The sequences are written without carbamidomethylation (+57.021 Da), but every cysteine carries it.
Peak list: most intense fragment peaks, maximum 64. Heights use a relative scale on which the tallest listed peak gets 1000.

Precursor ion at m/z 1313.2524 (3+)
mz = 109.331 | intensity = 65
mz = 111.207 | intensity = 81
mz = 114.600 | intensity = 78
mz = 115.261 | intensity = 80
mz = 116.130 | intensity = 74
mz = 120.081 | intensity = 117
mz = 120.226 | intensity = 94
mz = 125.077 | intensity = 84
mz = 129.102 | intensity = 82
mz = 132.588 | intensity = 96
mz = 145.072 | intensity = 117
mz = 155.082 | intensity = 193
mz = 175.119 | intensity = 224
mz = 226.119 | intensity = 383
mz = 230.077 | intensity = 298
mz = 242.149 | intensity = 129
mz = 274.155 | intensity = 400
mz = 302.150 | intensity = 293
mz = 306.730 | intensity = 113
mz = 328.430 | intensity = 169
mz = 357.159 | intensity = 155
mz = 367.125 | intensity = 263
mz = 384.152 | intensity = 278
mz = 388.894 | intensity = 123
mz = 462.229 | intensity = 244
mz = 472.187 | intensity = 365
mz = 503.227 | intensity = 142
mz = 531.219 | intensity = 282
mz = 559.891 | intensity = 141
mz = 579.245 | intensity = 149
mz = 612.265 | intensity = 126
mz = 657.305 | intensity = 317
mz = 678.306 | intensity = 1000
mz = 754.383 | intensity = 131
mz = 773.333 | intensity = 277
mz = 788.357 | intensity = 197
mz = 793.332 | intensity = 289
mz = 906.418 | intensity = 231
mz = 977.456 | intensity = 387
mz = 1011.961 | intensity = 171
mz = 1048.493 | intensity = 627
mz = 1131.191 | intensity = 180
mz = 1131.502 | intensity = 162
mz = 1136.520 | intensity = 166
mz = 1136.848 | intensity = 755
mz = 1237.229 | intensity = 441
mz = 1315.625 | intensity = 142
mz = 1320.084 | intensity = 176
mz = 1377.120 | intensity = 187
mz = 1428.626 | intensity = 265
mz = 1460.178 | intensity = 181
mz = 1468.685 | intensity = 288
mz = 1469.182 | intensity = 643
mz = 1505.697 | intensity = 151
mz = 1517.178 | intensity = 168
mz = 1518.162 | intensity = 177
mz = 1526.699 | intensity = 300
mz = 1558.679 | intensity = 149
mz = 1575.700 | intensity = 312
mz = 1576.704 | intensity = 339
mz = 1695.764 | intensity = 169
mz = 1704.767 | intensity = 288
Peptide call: NDPGFPQMDGKLDEEELGNYLFDHQAALDSEGTER
Assignment confidence: very likely, 90%
Modified residues: none; Calculated monoisotopic mass: 3936.7385 Da; Error: -0.8 ppm; Intensity explained: 61%; Bonds covered: 15 of 34; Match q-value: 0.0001; Order not shown by the fragments: N1-D2, P3-G4, P6-D9, G10-L17, G18-L21, H24-Q25, S30-E31, G32-E34
Ions assigned:
120.081,Imm-F
155.082,internal PG
175.119,y1+
226.119,internal PQ
230.077,b2+
302.150,internal PGF
357.159,internal PQM
367.125,b4-NH3+
384.152,b4+
462.229,y4+
472.187,internal PQMD
503.227,a5+
531.219,b5+
657.305,y12++
678.306,y6+
788.357,y14++
793.332,y7+
906.418,y8+
977.456,y9+
1011.961,y18++
1048.493,y10+
1428.626,y13+
1460.178,y26-NH3++
1468.685,y26++
1469.182,y26++ isotope
1517.178,y27-H2O++
1558.679,y14-NH3+
1575.700,y14+
1576.704,y14+ isotope
1695.764,y30-NH3++

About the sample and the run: The biological source of the sample is Prevotella intermedia ATCC 25611 = DSM 20706. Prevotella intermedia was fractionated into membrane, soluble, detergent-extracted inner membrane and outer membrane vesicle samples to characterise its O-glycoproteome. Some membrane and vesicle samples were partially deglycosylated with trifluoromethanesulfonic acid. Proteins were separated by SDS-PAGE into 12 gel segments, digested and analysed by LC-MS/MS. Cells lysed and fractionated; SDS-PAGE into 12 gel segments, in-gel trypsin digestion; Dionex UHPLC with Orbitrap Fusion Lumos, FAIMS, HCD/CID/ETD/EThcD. Recorded for this sample: strain: ATCC 25611. Proteins were digested with trypsin. Tandem mass spectra were obtained on Orbitrap Fusion Lumos.